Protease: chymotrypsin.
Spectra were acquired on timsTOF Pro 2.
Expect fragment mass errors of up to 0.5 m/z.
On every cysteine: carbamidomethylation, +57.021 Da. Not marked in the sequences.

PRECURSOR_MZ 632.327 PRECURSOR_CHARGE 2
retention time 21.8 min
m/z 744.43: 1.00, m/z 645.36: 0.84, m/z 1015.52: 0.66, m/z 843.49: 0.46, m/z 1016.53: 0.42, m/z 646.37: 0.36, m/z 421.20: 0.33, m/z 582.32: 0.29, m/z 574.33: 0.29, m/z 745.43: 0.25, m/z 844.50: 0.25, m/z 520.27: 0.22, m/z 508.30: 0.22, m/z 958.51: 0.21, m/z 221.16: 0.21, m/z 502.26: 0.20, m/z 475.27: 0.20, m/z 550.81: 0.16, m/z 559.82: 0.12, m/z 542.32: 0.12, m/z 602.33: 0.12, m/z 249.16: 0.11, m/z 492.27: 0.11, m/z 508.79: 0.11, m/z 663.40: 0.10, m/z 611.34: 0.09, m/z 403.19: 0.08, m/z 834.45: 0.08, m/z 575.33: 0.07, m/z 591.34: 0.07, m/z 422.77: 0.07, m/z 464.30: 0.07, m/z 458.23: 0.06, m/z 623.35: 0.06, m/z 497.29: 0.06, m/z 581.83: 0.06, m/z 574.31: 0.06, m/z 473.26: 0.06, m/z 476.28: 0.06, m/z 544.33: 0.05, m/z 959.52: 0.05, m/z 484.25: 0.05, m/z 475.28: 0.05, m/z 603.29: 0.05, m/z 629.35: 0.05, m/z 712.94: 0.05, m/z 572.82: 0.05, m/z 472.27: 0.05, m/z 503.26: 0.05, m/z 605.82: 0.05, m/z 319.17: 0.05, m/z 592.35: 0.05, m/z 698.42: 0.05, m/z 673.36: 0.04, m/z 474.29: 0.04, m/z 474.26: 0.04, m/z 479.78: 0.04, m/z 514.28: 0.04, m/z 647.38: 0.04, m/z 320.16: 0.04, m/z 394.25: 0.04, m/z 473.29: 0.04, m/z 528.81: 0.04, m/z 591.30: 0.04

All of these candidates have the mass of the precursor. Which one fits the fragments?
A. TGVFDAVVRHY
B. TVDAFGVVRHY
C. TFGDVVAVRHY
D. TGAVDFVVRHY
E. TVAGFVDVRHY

Result: C, TFGDVVAVRHY.

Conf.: almost certain
Ion assignments:
m/z 319.17: y2 +HY
m/z 475.27: y3 +R
m/z 574.33: y4 +V
m/z 645.36: y5 +A
m/z 744.43: y6 +V
m/z 843.49: y7 +V
m/z 958.51: y8 +D
m/z 479.78: y8++
m/z 1015.52: y9 +G
m/z 508.30: y9++
m/z 581.83: y10++ +F
m/z 249.16: b2 +TF
m/z 421.20: b4 +GD
m/z 520.27: b5 +V
m/z 458.23: y3-NH3
m/z 403.19: b4-H2O
m/z 502.26: b5-H2O
m/z 221.16: a2
m/z 492.27: a5
m/z 591.34: a6
m/z 623.35: precursor-H2O++
m/z 503.26: b5-H2O M+1
m/z 575.33: y4 M+1
m/z 646.37: y5 M+1
m/z 745.43: y6 M+1
m/z 844.50: y7 M+1
m/z 959.52: y8 M+1
m/z 1016.53: y9 M+1